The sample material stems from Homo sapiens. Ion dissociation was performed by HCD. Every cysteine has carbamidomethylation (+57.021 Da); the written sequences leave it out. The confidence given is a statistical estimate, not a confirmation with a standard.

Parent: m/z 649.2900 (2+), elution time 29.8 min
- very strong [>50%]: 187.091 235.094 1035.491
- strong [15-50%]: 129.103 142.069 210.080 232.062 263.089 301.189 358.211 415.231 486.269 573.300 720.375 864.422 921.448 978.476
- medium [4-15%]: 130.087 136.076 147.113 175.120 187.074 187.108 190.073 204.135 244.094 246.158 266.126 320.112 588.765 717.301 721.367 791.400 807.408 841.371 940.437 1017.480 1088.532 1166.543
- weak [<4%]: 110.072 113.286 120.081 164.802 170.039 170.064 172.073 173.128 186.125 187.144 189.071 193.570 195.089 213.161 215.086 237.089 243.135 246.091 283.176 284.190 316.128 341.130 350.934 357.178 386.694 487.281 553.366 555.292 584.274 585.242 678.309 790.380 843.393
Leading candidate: MMGGGGSFSAGGPGK
How sure: firm, 99%
Chemical formula: C53H84N16O18S2; Calculated mass: 1296.5591 Da; Mass error: +4.9 ppm; Share of listed intensity explained: 56%; Backbone bonds with an ion: 14 of 14; Protein: Mitochondrial-processing peptidase subunit alpha (PMPCA, Q10713); Protein positions: 343-357; Species: Homo sapiens; Observed mass: 1296.565 Da
Fragment annotation:
  120.081 Imm-F
  129.103 y1-H2O
  130.087 y1-NH3
  147.113 y1
  172.073 GGG internal
  186.125 y2-H2O
  187.108 y2-NH3
  189.071 MG internal
  204.135 y2
  235.094 a2
  246.091 MGG internal
  263.089 b2
  283.176 y3-H2O
  301.189 y3
  320.112 b3
  358.211 y4
  415.231 y5
  486.269 y6
  555.292 y7-H2O
  573.300 y7
  720.375 y8
  790.380 y9-NH3
  807.408 y9
  864.422 y10
  921.448 y11
  978.476 y12
  1017.480 y13-H2O
  1035.491 y13
  1166.543 y14